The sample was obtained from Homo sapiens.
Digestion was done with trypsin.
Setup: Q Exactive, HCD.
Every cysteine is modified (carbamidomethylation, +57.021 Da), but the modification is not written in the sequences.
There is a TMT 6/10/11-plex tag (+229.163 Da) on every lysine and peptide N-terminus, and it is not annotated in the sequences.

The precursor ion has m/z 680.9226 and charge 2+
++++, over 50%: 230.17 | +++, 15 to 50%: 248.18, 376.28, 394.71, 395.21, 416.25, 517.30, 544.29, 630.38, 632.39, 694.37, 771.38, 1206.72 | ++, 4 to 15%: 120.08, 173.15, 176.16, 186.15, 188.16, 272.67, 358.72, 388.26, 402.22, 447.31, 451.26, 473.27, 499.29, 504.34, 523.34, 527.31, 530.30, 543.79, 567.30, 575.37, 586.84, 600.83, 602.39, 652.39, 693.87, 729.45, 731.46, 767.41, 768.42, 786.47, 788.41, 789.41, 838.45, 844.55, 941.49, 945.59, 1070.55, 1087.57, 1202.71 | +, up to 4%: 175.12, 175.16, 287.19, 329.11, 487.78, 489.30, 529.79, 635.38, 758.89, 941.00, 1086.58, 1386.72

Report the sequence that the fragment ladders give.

For precursor m/z 680.9226 and charge 2+: neutral mass 1359.831 Da.

y series, read from the C-terminus, starting from water plus a proton (19.018):
y1 376.28: +357.26 = K(+229.16)
y2 447.31: +71.03 = A
y3 504.34: +57.03 = G
y4 575.37: +71.03 = A
y5 632.39: +57.02 = G
y6 731.46: +99.07 = V
y7 844.55: +113.09 = L/I
y8 945.59: +101.04 = T
From the final y ion to the whole peptide (MH+): 415.25 = W with the terminal +229.16

b-ion series, N-terminus onward, starting at 1.007 (a proton):
b1 416.25: +415.24 = W with the terminal +229.16
b2 517.30: +101.05 = T
b3 630.38: +113.08 = L/I
b4 729.45: +99.07 = V
b5 786.47: +57.02 = G

Sequence matched: WTLVGAGAK (theoretical mass 1359.828 Da). The steps do not tell L from I, so the letters chosen there are not shown by the ladders.

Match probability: 0.99
Fragment matches: y1 +K = 376.28; y2 +A = 447.31; y3 +G = 504.34; y4 +A = 575.37; y5 +G = 632.39; y6 +V = 731.46; y7 +L = 844.55; y8 +T = 945.59; b1 +W = 416.25; b2 +T = 517.30; b3 +L = 630.38; b4 +V = 729.45; b5 +G = 786.47; b2-18 = 499.29; a1 = 388.26; a2 = 489.30; a3 = 602.39; whole tag = 230.17